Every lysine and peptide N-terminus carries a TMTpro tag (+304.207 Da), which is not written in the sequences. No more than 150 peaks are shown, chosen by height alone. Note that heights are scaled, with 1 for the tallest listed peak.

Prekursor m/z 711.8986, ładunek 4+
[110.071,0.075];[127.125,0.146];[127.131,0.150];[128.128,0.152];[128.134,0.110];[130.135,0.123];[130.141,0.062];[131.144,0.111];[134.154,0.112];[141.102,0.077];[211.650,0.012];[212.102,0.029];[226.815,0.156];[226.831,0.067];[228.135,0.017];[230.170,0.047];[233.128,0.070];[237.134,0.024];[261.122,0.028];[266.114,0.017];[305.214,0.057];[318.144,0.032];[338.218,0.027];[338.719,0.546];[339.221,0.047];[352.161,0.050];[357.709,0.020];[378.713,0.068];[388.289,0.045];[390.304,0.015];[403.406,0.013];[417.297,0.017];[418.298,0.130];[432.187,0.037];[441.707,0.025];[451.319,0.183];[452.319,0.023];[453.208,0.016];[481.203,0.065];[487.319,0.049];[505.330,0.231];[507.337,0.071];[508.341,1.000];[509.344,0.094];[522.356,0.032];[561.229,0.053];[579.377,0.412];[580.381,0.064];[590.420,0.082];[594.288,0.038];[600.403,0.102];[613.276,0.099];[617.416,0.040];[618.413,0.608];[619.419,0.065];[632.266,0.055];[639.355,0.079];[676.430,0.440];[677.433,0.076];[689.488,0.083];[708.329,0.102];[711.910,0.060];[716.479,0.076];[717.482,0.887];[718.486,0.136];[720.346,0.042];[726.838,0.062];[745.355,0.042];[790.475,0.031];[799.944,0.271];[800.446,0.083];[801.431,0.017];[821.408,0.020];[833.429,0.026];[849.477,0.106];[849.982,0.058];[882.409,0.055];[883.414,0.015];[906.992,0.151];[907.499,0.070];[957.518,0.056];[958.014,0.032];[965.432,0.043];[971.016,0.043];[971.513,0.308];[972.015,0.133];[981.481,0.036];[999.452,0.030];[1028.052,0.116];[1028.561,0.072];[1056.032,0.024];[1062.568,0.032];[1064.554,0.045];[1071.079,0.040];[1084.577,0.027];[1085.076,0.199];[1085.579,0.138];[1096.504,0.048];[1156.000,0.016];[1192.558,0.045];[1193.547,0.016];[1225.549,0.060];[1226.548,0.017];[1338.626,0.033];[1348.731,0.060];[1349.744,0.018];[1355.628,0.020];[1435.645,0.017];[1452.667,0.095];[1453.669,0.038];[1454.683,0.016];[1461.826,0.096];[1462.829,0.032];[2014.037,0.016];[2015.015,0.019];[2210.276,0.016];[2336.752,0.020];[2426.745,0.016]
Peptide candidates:
1. LSLVPYGNEAIHVDELNPAGK 0.99
Modifications: only the fixed ones
Elemental formula: C116[13C]14H208N28[15N]4O38
Precursor error: -0.9 ppm
Bond coverage: 15 of 20
Ions assigned: imm H at 110.071 | reporter at 127.125 | reporter at 127.131 | reporter at 128.128 | reporter at 128.134 | reporter at 130.135 | reporter at 130.141 | reporter at 131.144 | reporter at 134.154 | int NP at 212.102 | int LN at 228.135 | int PY-CO at 233.128 | int HV at 237.134 | int PY at 261.122 | tag ion at 305.214 | int PYG at 318.144 | y4 2+ at 338.719 | y4 2+ isotope at 339.221 | int HVD at 352.161 | a1 at 390.304 | b1 at 418.298 | int PYGN at 432.187 | y1 at 451.319 | y1 isotope at 452.319 | int HVDE at 481.203 | b2-H2O at 487.319 | b2 at 505.330 | y2 at 508.341 | y2 isotope at 509.344 | int PYGNE at 561.229 | y3 at 579.377 | y3 isotope at 580.381 | a3 at 590.420 | b3-H2O at 600.403 | b3 at 618.413 | b3 isotope at 619.419 | int PYGNEA at 632.266 | y4 at 676.430 | y4 isotope at 677.433 | a4 at 689.488 | b4 at 717.482 | b4 isotope at 718.486 | y5 at 790.475 | b12 2+ at 799.944 | b12 2+ isotope at 800.446 | b13 2+ at 849.477 | b13 2+ isotope at 849.982 | b14 2+ at 906.992 | b14 2+ isotope at 907.499 | b15 2+ at 971.513 | b15 2+ isotope at 972.015 | b16 2+ at 1028.052 | b16 2+ isotope at 1028.561 | y17-NH3 2+ at 1056.032 | y17 2+ at 1064.554 | b17 2+ at 1085.076 | b17 2+ isotope at 1085.579 | b10 at 1348.731 | b10 isotope at 1349.744 | b11 at 1461.826 | b11 isotope at 1462.829

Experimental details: Proteins were subjected to digestion with trypsin. The peptides were measured on Orbitrap Fusion Lumos.